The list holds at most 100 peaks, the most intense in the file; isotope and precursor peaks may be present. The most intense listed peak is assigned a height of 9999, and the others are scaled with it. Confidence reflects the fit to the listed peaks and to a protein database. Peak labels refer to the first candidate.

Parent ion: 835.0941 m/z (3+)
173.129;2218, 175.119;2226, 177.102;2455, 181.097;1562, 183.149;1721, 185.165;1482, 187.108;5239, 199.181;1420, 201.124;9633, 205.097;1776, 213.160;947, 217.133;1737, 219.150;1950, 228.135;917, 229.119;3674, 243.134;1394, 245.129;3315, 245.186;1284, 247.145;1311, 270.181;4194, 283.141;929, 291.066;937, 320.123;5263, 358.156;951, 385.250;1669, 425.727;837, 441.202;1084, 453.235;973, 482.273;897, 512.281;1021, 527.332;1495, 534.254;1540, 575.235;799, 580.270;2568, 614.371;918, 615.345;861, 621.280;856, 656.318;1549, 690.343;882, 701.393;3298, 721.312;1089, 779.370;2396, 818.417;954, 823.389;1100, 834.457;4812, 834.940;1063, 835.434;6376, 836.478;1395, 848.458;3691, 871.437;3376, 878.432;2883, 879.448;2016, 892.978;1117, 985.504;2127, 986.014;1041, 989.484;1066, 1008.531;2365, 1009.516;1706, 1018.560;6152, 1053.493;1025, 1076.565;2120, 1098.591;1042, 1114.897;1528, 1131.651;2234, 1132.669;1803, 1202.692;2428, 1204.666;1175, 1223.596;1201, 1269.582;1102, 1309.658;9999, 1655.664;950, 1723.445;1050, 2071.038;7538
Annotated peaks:
m/z 175.119: y_1
m/z 527.332: y_5
m/z 614.371: y_6
m/z 701.393: y_7
m/z 848.458: y_8
m/z 1018.560: y_10
m/z 1131.651: y_11
m/z 1202.692: y_12
m/z 985.504: y_18^2
m/z 2071.038: y_19
m/z 205.097: b_2
m/z 320.123: b_3
m/z 534.254: b_5
m/z 177.102: a_2
m/z 986.014: y_18^2 iso1
Call: GFDITWIDDTHALGLFSSPIAAR - confident, 99%
Elemental formula: C115H171N29O34; Calculated monoisotopic mass: 2502.2543 Da; Bond coverage: 12 of 22; From protein: Coiled-coil domain-containing protein R3HCC1L (r3hcc1l, E7F1G4); Residues: 222-244; Protein's organism: Danio rerio; Observed mass: 2502.260 Da; Stretches of unproven order: G1-F2, W6-H11, G14-L15, P19-A22

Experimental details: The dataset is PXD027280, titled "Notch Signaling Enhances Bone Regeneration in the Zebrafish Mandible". This one is from Danio rerio. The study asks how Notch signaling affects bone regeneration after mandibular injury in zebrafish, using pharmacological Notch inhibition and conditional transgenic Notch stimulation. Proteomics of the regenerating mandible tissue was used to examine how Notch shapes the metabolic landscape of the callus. Recorded for this sample: material: regenerating mandible tissue. Digestion enzyme: trypsin. The spectra were recorded on Q Exactive HF. Peaks come from MaxQuant's processed lists, in which most multiply charged fragments are given as 1+.